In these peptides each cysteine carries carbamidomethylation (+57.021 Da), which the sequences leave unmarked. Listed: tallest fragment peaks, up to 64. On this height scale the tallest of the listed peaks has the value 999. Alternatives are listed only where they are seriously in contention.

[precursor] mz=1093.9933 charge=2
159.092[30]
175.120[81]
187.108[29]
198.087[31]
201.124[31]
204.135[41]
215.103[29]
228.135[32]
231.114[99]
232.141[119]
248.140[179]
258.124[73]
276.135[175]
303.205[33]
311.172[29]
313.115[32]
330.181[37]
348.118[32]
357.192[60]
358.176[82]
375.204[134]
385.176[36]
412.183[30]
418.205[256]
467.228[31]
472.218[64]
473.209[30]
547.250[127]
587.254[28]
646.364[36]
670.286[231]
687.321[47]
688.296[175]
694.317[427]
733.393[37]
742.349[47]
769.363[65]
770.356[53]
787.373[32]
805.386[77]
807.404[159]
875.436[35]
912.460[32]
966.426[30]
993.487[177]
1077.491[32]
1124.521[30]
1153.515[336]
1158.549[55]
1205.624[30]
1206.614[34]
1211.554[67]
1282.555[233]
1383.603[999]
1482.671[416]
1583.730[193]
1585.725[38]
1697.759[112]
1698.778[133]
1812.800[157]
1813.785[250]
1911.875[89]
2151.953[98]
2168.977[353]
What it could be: {"QFVDNTVTECWIFEGEGR": 0.99}
Modifications: only the fixed ones
Intensity explained: 68%
Neutral mass: 2185.972 Da
Order taken from the database: Q1-F2, G15-E16
Peak labels:
| m/z | ion |
|---|---|
| 159.092 | Imm-W |
| 175.120 | y1 |
| 187.108 | internal-VD-CO |
| 201.124 | internal-TV |
| 215.103 | internal-VD |
| 232.141 | y2 |
| 248.140 | a2 |
| 258.124 | b2-H2O |
| 276.135 | b2 |
| 357.192 | b3-H2O |
| 358.176 | b3-NH3 |
| 375.204 | b3 |
| 418.205 | y4 |
| 472.218 | b4-H2O |
| 473.209 | b4-NH3 |
| 547.250 | y5 |
| 688.296 | b6-NH3 |
| 694.317 | y6 |
| 807.404 | y7 |
| 993.487 | y8 |
| 1153.515 | y9 |
| 1282.555 | y10 |
| 1383.603 | y11 |
| 1482.671 | y12 |
| 1583.730 | y13 |
| 1697.759 | y14 |
| 1812.800 | y15 |
| 1911.875 | y16 |

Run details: Source species: Enterobacter cloacae. Sample details: strain: ATCC 23355; material: cell lysate; extract: streptavidin enrichment of click-labelled proteins. The peptides come from proteins digested with trypsin. Note that the instrument was Q Exactive Plus. Peaks come from MaxQuant's processed lists, in which most multiply charged fragments are given as 1+.